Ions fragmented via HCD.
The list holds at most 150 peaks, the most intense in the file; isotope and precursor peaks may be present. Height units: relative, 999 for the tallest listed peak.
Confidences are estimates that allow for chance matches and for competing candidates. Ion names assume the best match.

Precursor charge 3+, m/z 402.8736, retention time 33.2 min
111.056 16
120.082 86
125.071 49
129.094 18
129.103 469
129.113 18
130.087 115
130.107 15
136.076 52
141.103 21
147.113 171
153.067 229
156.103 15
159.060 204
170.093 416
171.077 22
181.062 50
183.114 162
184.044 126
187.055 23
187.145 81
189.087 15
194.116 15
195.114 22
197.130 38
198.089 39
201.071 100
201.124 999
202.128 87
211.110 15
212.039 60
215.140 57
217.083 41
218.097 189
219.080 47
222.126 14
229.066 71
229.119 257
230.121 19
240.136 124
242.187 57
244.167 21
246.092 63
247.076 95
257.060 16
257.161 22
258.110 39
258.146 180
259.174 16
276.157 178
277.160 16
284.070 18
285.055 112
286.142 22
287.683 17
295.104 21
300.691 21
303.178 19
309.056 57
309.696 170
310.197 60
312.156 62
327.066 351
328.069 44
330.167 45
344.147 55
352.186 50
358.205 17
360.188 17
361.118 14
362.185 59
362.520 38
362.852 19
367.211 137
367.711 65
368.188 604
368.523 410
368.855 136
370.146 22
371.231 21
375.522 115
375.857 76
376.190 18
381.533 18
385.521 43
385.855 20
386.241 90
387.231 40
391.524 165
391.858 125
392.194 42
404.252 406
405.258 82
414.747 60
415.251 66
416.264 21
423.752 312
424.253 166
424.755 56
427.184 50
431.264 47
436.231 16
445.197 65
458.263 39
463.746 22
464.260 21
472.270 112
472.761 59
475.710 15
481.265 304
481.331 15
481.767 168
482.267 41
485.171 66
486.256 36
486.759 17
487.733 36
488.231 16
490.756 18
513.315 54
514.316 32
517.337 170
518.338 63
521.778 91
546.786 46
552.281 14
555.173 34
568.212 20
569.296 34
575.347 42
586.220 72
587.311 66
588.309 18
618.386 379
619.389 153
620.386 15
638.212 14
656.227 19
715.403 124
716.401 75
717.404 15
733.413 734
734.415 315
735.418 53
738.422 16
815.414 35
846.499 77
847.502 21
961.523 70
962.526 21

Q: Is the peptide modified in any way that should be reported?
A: No, there is none to report.

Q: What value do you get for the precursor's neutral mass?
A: 1205.599 Da; that is (m/z − 1.00728) times 3.

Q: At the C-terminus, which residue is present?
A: Lysine, K.

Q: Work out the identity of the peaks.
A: {"147.113": "y1", "276.157": "y2", "517.337": "y4", "259.174": "y4 2+", "618.386": "y5", "309.696": "y5 2+", "733.413": "y6", "367.211": "y6 2+", "846.499": "y7", "423.752": "y7 2+", "961.523": "y8", "481.265": "y8 2+", "546.786": "y9 2+", "246.092": "b2", "361.118": "b3", "129.103": "y1-H2O", "130.087": "y1-NH3", "258.146": "y2-H2O", "386.241": "y3-H2O", "194.116": "y3-NH3 2+", "300.691": "y5-H2O 2+", "715.403": "y6-H2O", "358.205": "y6-H2O 2+", "414.747": "y7-H2O 2+", "229.066": "b2-NH3", "218.097": "a2", "312.156": "LDT-H2O internal", "330.167": "LDT internal", "344.147": "DLD internal", "371.231": "IKE internal", "445.197": "DLDT internal", "458.263": "DTIK internal", "130.107": "y1-H2O 13C", "277.160": "y2 13C", "310.197": "y5 2+ 13C", "367.711": "y6 2+ 13C", "424.253": "y7 2+ 13C", "424.755": "y7 2+ 13C2", "481.767": "y8 2+ 13C", "482.267": "y8 2+ 13C2", "518.338": "y4 13C", "619.389": "y5 13C", "716.401": "y6-H2O 13C", "717.404": "y6-H2O 13C2", "734.415": "y6 13C", "735.418": "y6 13C2", "847.502": "y7 13C", "962.526": "y8 13C"}

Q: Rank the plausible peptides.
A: NMDLDTIKEK (0.99)

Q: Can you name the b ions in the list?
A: b2 and b3.

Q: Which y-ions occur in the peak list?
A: y1, y2, y4, y5, y6, y7, y8 and y9.

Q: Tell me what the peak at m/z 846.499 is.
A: The peak at m/z 846.499 belongs to y7, i.e. the last 7 residues (LDTIKEK), charge 1+.

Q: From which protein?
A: Complexin-4 (CPLX4, Q7Z7G2), residues 132 to 141.